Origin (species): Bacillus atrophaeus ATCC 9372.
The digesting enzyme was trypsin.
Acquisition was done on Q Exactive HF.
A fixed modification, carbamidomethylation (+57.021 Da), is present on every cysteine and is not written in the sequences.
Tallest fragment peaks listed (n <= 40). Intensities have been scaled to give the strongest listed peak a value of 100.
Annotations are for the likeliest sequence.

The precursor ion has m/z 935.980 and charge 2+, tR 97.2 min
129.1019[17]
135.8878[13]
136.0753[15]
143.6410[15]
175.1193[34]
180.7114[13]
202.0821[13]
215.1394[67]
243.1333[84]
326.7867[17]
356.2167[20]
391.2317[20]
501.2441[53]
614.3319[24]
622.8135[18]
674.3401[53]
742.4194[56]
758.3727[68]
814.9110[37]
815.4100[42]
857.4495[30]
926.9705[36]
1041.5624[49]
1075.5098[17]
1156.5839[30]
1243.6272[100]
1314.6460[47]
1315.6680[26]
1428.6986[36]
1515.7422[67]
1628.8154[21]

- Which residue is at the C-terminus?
  R, arginine.

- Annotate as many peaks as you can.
  y1 +R: 175.1193
y3 +YY: 501.2441
y4 +I: 614.3319
y5 +K: 742.4194
y6 +D: 857.4495
y8 +AI: 1041.5624
y9 +D: 1156.5839
y10 +S: 1243.6272
y11 +A: 1314.6460
y12 +N: 1428.6986
y13 +S: 1515.7422
y13 2+: 758.3727
y14 +I: 1628.8154
y14 2+: 814.9110
b2 +EL: 243.1333
b3 +I: 356.2167
a2: 215.1394
precursor-H2O 2+: 926.9705
internal SN: 202.0821
immonium Y: 136.0753
y14 2+ M+1: 815.4100

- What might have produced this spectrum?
  ELISNASDAIDKIYYR - confident, 99%

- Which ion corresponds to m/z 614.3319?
  m/z: 614.3319 | Ion: y4 | Description: the last 4 residues (IYYR), charge 1+

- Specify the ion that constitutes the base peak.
  That peak, m/z 1243.6272, is y10: the last 10 residues (SDAIDKIYYR), charge 1+.